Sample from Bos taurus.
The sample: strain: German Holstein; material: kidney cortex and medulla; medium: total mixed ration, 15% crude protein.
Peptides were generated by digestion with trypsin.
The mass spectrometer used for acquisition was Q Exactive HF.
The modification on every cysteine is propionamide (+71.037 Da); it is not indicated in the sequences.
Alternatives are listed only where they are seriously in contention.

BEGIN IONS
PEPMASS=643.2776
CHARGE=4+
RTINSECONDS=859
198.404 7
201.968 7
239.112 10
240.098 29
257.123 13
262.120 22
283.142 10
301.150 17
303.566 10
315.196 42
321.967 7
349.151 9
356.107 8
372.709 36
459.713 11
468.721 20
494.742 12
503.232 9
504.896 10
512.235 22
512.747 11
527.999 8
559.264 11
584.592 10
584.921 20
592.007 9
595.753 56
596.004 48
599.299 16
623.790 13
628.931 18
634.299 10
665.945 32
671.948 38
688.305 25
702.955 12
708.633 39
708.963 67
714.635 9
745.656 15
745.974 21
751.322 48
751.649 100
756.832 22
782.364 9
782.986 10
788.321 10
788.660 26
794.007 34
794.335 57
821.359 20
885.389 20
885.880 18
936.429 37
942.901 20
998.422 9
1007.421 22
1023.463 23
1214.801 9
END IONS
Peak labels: {"y5²⁺": 315.196, "y6²⁺ +D": 372.709, "y8²⁺ +ED": 494.742, "y9²⁺ +E": 559.264, "y10²⁺ +E": 623.790, "y11²⁺ +E": 688.305, "y12²⁺ +H": 756.832, "y12³⁺": 504.896, "y13²⁺ +E": 821.359, "y14²⁺ +Q": 885.389, "y15²⁺ +D": 942.901, "y15³⁺": 628.931, "y16²⁺ +E": 1007.421, "y16³⁺": 671.948, "y17³⁺ +Q": 714.635, "b3 +TAQ": 301.150, "y16-H2O²⁺": 998.422, "b3-H2O": 283.142}
Best match: TAQQQEDQEHEEEEDDQAVRR [very strong, 99%]
Calculated monoisotopic mass: 2569.0913 Da
Precursor mass error: -3.9 ppm
Matched intensity: 27%
Cleavages seen: 13 of 20
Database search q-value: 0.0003
Source protein: IGBP1 protein (IGBP1, A7YY24)
Position in protein: 296-316
Protein's organism: Bos taurus